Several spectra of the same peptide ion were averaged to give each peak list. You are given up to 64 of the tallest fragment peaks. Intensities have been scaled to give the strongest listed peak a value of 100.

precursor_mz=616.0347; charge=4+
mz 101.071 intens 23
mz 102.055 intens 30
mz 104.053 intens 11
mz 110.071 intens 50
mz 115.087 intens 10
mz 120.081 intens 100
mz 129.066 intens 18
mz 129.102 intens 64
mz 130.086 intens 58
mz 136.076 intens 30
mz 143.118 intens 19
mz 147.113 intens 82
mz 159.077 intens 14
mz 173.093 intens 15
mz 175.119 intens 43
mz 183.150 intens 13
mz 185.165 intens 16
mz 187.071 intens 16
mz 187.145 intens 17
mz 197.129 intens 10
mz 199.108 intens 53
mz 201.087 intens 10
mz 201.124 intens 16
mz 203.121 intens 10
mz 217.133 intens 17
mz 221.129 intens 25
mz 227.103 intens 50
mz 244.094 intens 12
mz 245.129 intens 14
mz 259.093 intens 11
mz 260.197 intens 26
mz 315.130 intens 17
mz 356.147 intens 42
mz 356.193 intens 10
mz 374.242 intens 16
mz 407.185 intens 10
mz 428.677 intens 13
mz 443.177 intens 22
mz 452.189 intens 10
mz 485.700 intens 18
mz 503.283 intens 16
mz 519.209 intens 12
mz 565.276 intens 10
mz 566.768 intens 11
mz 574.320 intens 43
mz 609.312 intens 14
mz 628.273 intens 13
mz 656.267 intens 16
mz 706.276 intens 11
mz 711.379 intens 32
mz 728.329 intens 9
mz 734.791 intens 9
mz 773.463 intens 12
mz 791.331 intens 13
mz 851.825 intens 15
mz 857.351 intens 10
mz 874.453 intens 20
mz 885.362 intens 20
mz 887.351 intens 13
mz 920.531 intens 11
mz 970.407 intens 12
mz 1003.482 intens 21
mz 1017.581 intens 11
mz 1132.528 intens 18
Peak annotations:
- 147.113: y1
- 260.197: y2
- 374.242: y3
- 503.283: y4
- 574.320: y5
- 711.379: y6
- 356.193: y6^2
- 1003.482: y8
- 1132.528: y9
- 566.768: y9^2
- 129.066: b2
- 885.362: b8
- 129.102: y1-H2O
- 130.086: y1-NH3
- 101.071: a2
- 159.077: internal GE-CO
- 173.093: internal AE-CO
- 187.071: internal GE
- 199.108: internal PE-CO
- 201.087: internal AE
- 201.124: internal VT
- 217.133: internal FP-CO
- 227.103: internal PE
- 244.094: internal EN
- 245.129: internal FP
- 259.093: internal EE
- 315.130: internal AEN
- 356.147: internal PEE
- 452.189: internal HAEN
- 519.209: internal PEEY
- 656.267: internal PEEYH
- 102.055: E immonium
- 110.071: H immonium
- 120.081: F immonium
- 136.076: Y immonium
Peptide call: AGEEFTIDVTFPEEYHAENLK with a sodium ion in place of a proton (+21.982 Da) (unlocalised)
Posterior probability: 99%
Protein match: Trigger factor (tig, P0A850); Residues: 207-227

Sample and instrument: This one is from Escherichia coli. Fragmentation by HCD.